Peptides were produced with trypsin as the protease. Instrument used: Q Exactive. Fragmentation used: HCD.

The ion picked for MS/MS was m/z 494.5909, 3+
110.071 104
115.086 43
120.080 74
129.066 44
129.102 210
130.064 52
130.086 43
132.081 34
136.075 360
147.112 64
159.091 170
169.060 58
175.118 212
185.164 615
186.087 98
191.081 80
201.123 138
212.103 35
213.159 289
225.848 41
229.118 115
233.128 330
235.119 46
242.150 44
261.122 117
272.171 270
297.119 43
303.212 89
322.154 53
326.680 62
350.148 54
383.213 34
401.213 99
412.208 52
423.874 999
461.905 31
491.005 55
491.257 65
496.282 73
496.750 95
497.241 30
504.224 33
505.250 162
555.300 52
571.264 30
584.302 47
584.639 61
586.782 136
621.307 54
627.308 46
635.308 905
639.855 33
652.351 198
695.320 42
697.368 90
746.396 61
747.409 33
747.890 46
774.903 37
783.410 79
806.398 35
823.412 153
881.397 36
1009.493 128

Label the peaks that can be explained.
147.112 -> y(1) +K, 303.212 -> y(2) +R, 555.300 -> y(4) +HD, 652.351 -> y(5) +P, 326.680 -> y(5)(2+), 823.412 -> y(7) +GN, 412.208 -> y(7)(2+), 1009.493 -> y(8) +W, 505.250 -> y(8)(2+), 586.782 -> y(9)(2+) +Y, 635.308 -> y(10)(2+) +P, 423.874 -> y(10)(3+), 213.159 -> b(2) +VL, 129.102 -> y(1)-18, 130.086 -> y(1)-17, 401.213 -> y(3)-17, 185.164 -> a(2), 212.103 -> internal-NP, 233.128 -> internal-PY-28, 235.119 -> internal-PH, 261.122 -> internal-PY, 322.154 -> internal-YW-28, 350.148 -> internal-YW, 504.224 -> internal-PYWG, 110.071 -> H immonium, 136.075 -> Y immonium, 159.091 -> W immonium

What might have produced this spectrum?
VLPYWGNPHDRK (prob. 0.99)